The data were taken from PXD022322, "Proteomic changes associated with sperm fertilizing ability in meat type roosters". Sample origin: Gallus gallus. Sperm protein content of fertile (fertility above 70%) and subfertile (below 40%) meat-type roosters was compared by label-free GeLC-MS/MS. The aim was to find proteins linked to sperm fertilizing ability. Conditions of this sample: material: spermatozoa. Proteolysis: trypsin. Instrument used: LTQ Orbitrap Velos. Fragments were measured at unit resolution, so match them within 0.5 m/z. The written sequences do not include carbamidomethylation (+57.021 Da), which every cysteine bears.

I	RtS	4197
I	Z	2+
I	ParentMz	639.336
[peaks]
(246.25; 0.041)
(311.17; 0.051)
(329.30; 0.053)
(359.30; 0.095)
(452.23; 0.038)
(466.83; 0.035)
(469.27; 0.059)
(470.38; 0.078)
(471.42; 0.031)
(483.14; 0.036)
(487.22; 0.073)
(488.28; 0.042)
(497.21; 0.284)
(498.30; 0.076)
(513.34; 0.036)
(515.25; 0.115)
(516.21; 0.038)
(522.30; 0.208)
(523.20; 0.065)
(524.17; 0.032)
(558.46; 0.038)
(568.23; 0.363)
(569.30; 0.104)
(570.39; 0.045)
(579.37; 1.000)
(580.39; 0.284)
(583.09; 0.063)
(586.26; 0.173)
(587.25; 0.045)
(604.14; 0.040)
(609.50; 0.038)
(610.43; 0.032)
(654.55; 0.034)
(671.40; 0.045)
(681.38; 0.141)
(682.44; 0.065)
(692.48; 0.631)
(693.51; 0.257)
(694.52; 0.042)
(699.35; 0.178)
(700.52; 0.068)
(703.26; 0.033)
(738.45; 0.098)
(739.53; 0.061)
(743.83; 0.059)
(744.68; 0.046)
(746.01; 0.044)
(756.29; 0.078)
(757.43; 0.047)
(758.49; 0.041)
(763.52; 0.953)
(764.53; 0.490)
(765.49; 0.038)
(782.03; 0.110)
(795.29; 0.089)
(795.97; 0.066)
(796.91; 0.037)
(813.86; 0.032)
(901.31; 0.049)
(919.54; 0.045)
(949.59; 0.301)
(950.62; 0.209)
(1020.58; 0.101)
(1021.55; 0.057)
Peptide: EGAAWALGYIAR
Confidence: confident
PTMs: none
Molecular formula: C59H88N16O16
Matched intensity: 84%
Bond coverage: 8 of 11
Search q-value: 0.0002
Source protein: Sperm associated antigen 6 (SPAG6, A0A8V0XJ10)
Taxon: Gallus gallus
Order taken from the database: E1-A3, A11-R12
Labelled peaks: 246.25: y2 +AR; 359.30: y3 +I; 522.30: y4 +Y; 579.37: y5 +G; 692.48: y6 +L; 763.52: y7 +A; 949.59: y8 +W; 1020.58: y9 +A; 329.30: b4; 515.25: b5 +W; 586.26: b6 +A; 699.35: b7 +L; 756.29: b8 +G; 919.54: b9 +Y; 311.17: b4-H2O; 497.21: b5-H2O; 568.23: b6-H2O; 681.38: b7-H2O; 738.45: b8-H2O; 487.22: a5; 671.40: a7; 498.30: b5-H2O isotope; 516.21: b5 isotope; 523.20: y4 isotope; 569.30: b6-H2O isotope; 580.39: y5 isotope; 587.25: b6 isotope; 682.44: b7-H2O isotope; 693.51: y6 isotope; 700.52: b7 isotope; 739.53: b8-H2O isotope; 757.43: b8 isotope; 764.53: y7 isotope; 950.62: y8 isotope; 1021.55: y9 isotope